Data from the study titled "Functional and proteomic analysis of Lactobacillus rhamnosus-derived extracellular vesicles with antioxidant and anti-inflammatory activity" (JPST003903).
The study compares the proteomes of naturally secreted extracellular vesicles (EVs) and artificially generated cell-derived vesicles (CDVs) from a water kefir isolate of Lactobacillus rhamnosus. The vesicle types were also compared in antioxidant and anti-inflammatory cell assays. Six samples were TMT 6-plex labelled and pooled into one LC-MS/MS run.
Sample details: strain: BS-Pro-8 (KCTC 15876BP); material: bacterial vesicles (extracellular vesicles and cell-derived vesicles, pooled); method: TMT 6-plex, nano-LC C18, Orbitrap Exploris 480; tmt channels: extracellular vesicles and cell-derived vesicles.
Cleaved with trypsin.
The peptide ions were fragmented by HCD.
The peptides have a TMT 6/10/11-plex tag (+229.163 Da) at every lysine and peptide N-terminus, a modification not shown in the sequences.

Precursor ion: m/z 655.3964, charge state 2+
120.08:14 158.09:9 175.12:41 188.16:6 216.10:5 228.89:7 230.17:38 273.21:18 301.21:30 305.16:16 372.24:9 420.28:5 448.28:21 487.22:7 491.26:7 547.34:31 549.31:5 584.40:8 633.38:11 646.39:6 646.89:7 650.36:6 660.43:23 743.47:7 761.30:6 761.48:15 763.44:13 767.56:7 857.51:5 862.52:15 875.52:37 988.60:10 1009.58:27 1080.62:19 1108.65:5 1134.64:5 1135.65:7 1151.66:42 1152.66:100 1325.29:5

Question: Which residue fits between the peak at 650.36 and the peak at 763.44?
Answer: The gap is 113.08, which matches leucine or isoleucine (L/I), residue mass 113.08.

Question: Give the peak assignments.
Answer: immonium F 120.08 | y1-NH3 158.09 | y1 175.12 | TN internal 216.10 | cleaved tag 230.17 | a1 273.21 | b1 301.21 | y2-NH3 305.16 | a2 420.28 | b2 448.28 | b3 547.34 | y4 549.31 | p-H2O++ 646.39 | p-NH3++ 646.89 | y5 650.36 | b4 660.43 | b5-H2O 743.47 | b5 761.48 | y6 763.44 | b6-H2O 857.51 | y7 862.52 | b6 875.52 | b7 988.60 | y8 1009.58

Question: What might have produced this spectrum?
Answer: AFVLTNIFR (prob. 0.99)

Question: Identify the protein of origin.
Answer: Lipid II isoglutaminyl synthase (glutamine-hydrolyzing) subunit MurT (murT, A0AAX0K228), residues 130 to 138.